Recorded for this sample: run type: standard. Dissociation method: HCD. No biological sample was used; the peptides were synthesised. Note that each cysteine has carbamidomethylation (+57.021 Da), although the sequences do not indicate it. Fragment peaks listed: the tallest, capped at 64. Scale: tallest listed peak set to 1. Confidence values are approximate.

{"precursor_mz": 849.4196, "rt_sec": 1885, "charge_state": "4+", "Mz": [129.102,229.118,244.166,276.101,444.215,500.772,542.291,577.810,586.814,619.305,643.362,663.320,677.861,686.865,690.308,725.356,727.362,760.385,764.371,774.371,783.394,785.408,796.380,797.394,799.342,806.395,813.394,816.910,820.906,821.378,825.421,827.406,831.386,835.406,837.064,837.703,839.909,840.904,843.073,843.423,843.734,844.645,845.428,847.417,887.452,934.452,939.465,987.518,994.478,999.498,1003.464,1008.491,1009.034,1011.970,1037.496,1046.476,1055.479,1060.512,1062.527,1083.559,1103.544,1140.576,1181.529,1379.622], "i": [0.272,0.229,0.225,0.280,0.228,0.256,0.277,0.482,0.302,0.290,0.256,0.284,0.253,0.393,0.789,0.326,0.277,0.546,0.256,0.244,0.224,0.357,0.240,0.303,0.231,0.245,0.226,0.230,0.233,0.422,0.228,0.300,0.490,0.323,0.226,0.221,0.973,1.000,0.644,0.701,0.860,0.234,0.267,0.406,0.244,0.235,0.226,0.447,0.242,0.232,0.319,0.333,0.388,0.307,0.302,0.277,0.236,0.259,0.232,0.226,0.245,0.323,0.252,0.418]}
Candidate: AQHLHTQALTALSPSTSGLTPTSSCSPPSSTSGK
Posterior probability: 90%
PTMs: only the fixed ones
Molecular formula: C141H232N42O53S
Calculated monoisotopic mass: 3393.6471 Da
Precursor error: +0.7 ppm
Neutral mass: 3393.649 Da
Residues the ladder does not order: A1-A8, T10-A11, P14-T20, P21-T22, S23-C25, P28-K34
Annotated peaks: y1-H2O 129.102, b9++ 500.772, b10-H2O++ 542.291, b11-H2O++ 577.810, b11++ 586.814, b12++ 643.362, y7 663.320, b13-H2O++ 677.861, b13++ 686.865, y14++ 690.308, y8 760.385, y9 847.417, b8 887.452, y21-NH3++ 1003.464, y21++ 1011.970, y22-H2O++ 1046.476, y22++ 1055.479, b10-H2O 1083.559, y12 1181.529, y14 1379.622